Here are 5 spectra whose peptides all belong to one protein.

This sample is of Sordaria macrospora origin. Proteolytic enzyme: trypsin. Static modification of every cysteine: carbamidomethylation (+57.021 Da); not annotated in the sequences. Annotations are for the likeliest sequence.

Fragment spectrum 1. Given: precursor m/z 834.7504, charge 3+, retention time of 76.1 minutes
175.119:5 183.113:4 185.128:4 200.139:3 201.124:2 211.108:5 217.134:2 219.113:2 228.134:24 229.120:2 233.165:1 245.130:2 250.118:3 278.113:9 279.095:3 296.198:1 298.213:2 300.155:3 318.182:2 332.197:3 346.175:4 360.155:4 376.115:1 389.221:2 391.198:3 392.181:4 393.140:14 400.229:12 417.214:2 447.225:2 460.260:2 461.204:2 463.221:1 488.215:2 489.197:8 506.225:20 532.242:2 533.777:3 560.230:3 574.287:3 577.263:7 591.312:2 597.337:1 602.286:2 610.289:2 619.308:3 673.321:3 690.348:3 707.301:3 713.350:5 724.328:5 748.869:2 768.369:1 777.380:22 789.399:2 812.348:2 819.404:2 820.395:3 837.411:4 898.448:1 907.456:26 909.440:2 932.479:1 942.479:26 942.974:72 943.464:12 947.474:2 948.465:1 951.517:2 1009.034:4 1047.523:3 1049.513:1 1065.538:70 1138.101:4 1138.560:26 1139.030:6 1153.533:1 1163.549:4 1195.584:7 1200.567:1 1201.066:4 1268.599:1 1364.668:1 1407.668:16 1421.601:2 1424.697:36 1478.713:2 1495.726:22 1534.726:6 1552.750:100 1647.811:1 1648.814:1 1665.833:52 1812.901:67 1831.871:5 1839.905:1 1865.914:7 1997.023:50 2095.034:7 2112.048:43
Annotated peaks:
  175.119 y1 +R
  400.229 y4 +PGA
  1065.538 y10
  1424.697 y13 +PFD
  1495.726 y14 +A
  1552.750 y15 +G
  1665.833 y16 +I
  1812.901 y17 +F
  942.479 y18^2 +A
  1997.023 y19 +I
  2112.048 y20 +D
  228.134 b2 +IN
  391.198 b3 +Y
  506.225 b4 +D
  619.308 b5 +I
  690.348 b6 +A
  837.411 b7 +F
  789.399 y7-17
  947.474 y9-17
  1047.523 y10-18
  1163.549 y11-17
  1407.668 y13-17
  1478.713 y14-17
  1534.726 y15-18
  768.369 y15-17^2
  1647.811 y16-18
  1648.814 y16-17
  898.448 y17-17^2
  1865.914 y18-18
  2095.034 y20-17
  211.108 b2-17
  488.215 b4-18
  489.197 b4-17
  602.286 b5-17
  673.321 b6-17
  819.404 b7-18
  820.395 b7-17
  932.479 b8-18
  200.139 a2
  591.312 a5
  185.128 int. IA
  201.124 int. DI-28
  217.134 int. PF-28
  219.113 int. AF
  229.120 int. DI
  245.130 int. PF
  250.118 int. NY-28
  278.113 int. NY
  279.095 int. YD
  300.155 int. DIA
  318.182 int. FIG
  332.197 int. IAF
  360.155 int. PFD
  389.221 int. AFIG
  392.181 int. YDI
  393.140 int. NYD
  447.225 int. DIAF
  461.204 int. PFDT
  463.221 int. YDIA
Best candidate: INYDIAFIGAPFDTGTSYRPGAR (0.99)

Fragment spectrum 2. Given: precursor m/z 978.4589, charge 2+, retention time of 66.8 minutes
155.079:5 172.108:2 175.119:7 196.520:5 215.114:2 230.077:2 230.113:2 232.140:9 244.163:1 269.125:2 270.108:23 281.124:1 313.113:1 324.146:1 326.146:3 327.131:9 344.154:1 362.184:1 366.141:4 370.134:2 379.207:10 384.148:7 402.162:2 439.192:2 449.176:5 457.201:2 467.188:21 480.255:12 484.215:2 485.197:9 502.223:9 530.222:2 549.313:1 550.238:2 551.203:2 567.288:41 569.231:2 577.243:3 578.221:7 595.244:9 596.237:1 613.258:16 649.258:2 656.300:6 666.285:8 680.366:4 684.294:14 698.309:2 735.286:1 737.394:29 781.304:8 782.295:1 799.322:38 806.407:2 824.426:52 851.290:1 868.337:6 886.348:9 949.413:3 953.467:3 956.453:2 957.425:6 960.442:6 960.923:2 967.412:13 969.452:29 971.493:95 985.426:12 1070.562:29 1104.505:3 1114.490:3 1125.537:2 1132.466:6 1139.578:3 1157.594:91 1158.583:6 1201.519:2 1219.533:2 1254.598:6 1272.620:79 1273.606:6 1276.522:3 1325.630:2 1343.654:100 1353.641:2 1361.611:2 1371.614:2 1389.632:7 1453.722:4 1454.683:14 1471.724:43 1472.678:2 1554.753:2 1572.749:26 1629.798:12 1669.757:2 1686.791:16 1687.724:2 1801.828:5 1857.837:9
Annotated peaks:
  175.119 y1 +R
  232.140 y2 +G
  379.207 y3 +F
  480.255 y4 +T
  567.288 y5 +S
  680.366 y6 +I
  737.394 y7 +G
  824.426 y8 +S
  971.493 y9 +F
  1070.562 y10 +V
  1157.594 y11 +S
  1272.620 y12 +D
  1343.654 y13 +A
  1471.724 y14 +Q
  1572.749 y15 +T
  1629.798 y16 +G
  1686.791 y17 +G
  1801.828 y18 +D
  155.079 b2 +PG
  270.108 b3 +D
  327.131 b4 +G
  384.148 b5 +G
  485.197 b6 +T
  613.258 b7 +Q
  684.294 b8 +A
  799.322 b9 +D
  886.348 b10 +S
  985.426 b11 +V
  1219.533 b13 +FS
  1389.632 b15 +GI
  215.114 y2-17
  362.184 y3-17
  806.407 y8-18
  1139.578 y11-18
  1254.598 y12-18
  1325.630 y13-18
  1453.722 y14-18
  1454.683 y14-17
  1554.753 y15-18
  1669.757 y17-17
  366.141 b5-18
  467.188 b6-18
  595.244 b7-18
  596.237 b7-17
  666.285 b8-18
  781.304 b9-18
  782.295 b9-17
  868.337 b10-18
  967.412 b11-18
  1114.490 b12-18
  1201.519 b13-18
  1371.614 b15-18
  457.201 a6
  656.300 a8
  957.425 a11
  969.452 precursor-18^2
  230.077 int. GDG
  230.113 int. TQ
  344.154 int. GGTQ
  402.162 int. QADS
Best candidate: PGDGGTQADSVFSGISTFGR (0.99)

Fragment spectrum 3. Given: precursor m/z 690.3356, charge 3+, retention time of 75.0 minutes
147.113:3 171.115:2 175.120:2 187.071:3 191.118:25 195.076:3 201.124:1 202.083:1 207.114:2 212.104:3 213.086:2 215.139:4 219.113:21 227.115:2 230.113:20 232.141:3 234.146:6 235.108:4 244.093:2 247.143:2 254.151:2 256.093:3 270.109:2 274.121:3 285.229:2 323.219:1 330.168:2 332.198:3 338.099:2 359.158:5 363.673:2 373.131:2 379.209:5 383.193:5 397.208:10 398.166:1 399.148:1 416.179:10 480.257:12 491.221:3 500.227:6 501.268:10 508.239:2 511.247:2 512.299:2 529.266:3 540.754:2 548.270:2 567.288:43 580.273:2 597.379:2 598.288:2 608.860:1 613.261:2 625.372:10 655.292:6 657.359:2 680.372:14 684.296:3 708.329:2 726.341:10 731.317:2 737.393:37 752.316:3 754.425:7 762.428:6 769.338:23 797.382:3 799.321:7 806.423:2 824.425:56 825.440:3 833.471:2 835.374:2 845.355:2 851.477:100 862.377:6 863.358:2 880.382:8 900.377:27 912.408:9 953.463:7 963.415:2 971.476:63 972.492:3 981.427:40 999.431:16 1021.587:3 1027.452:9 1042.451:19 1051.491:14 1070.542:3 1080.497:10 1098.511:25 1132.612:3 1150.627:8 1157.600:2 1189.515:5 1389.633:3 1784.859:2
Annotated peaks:
  175.120 y1 +R
  232.141 y2 +G
  379.209 y3 +F
  480.257 y4 +T
  567.288 y5 +S
  680.372 y6 +I
  737.393 y7 +G
  824.425 y8 +S
  1157.600 y11 +SVF
  383.193 b4
  598.288 b7 +GGT
  726.341 b8 +Q
  797.382 b9 +A
  912.408 b10 +D
  999.431 b11 +S
  1098.511 b12 +V
  1389.633 b15 +FSG
  806.423 y8-18
  580.273 b7-18
  708.329 b8-18
  981.427 b11-18
  1080.497 b12-18
  171.115 int. GI
  187.071 int. AD
  201.124 int. IS
  207.114 int. FS-28
  212.104 int. TQ-18
  230.113 int. TQ
  235.108 int. FS
  247.143 int. VF
  270.109 int. PGD
  416.179 int. TQAD
Best candidate: LPGDGGTQADSVFSGISTFGR (0.99)

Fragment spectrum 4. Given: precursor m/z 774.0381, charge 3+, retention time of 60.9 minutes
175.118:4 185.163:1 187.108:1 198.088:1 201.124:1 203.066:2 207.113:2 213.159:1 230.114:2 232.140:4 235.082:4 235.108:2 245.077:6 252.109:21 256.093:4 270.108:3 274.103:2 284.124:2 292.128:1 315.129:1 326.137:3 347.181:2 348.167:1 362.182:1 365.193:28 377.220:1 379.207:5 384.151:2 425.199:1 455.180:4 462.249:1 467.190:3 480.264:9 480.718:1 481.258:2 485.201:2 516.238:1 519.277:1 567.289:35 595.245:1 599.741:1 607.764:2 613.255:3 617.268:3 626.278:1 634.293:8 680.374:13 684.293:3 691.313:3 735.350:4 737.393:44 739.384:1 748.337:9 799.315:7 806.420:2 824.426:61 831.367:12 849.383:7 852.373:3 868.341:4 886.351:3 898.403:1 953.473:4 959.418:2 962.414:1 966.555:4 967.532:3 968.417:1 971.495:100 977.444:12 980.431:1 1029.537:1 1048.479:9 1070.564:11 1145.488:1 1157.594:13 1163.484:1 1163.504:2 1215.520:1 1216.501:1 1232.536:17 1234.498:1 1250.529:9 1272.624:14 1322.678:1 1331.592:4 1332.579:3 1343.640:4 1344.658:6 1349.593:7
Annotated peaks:
  175.118 y1 +R
  232.140 y2 +G
  379.207 y3 +F
  480.264 y4 +T
  567.289 y5 +S
  680.374 y6 +I
  737.393 y7 +G
  824.426 y8 +S
  971.495 y9 +F
  1070.564 y10 +V
  1157.594 y11 +S
  1272.624 y12 +D
  1343.640 y13 +A
  252.109 b2 +NH
  365.193 b3 +L
  462.249 b4 +P
  634.293 b6 +GD
  691.313 b7 +G
  748.337 b8 +G
  849.383 b9 +T
  425.199 b9^2
  977.444 b10 +Q
  1048.479 b11 +A
  1163.504 b12 +D
  1250.529 b13 +S
  1349.593 b14 +V
  362.182 y3-17
  806.420 y8-18
  953.473 y9-18
  235.082 b2-17
  347.181 b3-18
  348.167 b3-17
  617.268 b6-17
  831.367 b9-18
  959.418 b10-18
  480.718 b10-17^2
  516.238 b11-17^2
  1145.488 b12-18
  1232.536 b13-18
  1331.592 b14-18
  1332.579 b14-17
  187.108 int. SV
  201.124 int. IS
  203.066 int. DS
  207.113 int. FS-28
  230.114 int. TQ
  235.108 int. FS
  256.093 int. ADS-18
  270.108 int. PGD
  274.103 int. ADS
  292.128 int. FSG
  315.129 int. QAD
  384.151 int. PGDGG
  485.201 int. PGDGGT
Best candidate: NHLPGDGGTQADSVFSGISTFGR (0.99)

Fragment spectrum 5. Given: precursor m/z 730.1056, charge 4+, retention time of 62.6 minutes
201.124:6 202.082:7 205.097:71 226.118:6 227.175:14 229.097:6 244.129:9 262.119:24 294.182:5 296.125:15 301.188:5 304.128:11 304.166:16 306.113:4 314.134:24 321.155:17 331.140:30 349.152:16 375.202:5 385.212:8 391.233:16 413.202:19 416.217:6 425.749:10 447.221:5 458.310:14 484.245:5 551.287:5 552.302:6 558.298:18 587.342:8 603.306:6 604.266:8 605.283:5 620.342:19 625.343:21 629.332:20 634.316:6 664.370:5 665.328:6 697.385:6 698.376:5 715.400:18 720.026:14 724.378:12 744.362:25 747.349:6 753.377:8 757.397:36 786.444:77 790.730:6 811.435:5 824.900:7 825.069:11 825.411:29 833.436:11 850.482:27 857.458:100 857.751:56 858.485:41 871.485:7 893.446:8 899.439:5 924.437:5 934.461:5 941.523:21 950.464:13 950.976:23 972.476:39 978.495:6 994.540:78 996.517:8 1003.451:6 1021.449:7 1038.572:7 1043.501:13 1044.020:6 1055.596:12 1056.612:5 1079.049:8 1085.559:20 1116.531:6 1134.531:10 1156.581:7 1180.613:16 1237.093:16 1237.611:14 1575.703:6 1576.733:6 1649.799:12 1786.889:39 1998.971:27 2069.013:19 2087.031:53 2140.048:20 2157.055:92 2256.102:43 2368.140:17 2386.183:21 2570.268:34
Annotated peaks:
  458.310 y4
  587.342 y5 +E
  294.182 y5^2
  715.400 y6 +Q
  786.444 y7 +A
  994.540 y9 +HA
  1180.613 y10 +W
  824.900 y14^2
  893.446 y15^2 +H
  950.464 y16^2 +N
  1998.971 y17 +V
  1043.501 y18^2 +S
  2157.055 y19 +A
  1079.049 y19^2
  2256.102 y20 +V
  205.097 b2 +FG
  262.119 b3 +G
  349.152 b4 +S
  698.376 y6-17
  385.212 y7-17^2
  2069.013 y18-17
  2140.048 y19-17
  2368.140 y21-17
  331.140 b4-18
  321.155 a4
  202.082 int. GGS
  296.125 int. PSE-18
  314.134 int. PSE
  413.202 int. PSEV
Best candidate: FGGSPSEVASVNHGTYFWHAAQEGLLR (0.99)

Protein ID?
agmatinase (SMACR_04037, A0A8S8ZX87).

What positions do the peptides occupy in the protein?
NHLPGDGGTQADSVFSGISTFGR (36-58), LPGDGGTQADSVFSGISTFGR (38-58), PGDGGTQADSVFSGISTFGR (39-58), INYDIAFIGAPFDTGTSYRPGAR (70-92), FGGSPSEVASVNHGTYFWHAAQEGLLR (218-244).

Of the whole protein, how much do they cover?
73 of the 393 residues, or 19%.